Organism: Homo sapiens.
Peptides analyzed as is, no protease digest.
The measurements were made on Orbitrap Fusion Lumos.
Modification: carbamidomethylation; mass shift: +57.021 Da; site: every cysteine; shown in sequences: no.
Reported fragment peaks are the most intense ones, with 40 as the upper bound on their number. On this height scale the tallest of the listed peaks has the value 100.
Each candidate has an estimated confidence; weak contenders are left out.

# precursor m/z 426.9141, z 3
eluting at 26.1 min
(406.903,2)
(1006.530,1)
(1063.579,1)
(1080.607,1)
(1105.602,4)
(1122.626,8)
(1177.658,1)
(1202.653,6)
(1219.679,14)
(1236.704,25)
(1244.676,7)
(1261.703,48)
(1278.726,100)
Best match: RVFRGRFQGR
Confidence in the match: low, 60%
Other candidates: nothing close
Assigned peaks: 1006.530 -> y8-NH3, 1105.602 -> y9-NH3, 1122.626 -> y9, 1278.726 -> precursor